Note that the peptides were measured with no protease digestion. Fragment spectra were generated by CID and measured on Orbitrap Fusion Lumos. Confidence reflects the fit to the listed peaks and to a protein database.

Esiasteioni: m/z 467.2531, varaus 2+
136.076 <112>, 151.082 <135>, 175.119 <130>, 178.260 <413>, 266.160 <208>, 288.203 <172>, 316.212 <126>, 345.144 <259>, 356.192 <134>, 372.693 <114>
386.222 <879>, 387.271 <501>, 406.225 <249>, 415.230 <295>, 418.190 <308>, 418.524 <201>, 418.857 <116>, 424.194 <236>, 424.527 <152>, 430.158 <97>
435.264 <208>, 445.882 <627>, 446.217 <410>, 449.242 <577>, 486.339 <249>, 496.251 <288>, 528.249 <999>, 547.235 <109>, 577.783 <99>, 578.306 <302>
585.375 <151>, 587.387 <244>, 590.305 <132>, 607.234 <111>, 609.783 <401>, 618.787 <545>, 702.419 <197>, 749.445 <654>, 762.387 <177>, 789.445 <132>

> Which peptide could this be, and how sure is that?
SGSDTVVIR (secure)

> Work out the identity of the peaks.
{"175.119": "y1", "288.203": "y2", "387.271": "y3", "486.339": "y4", "587.387": "y5", "702.419": "y6", "789.445": "y7", "547.235": "b6", "386.222": "y7-H2O^2+", "430.158": "b5-H2O"}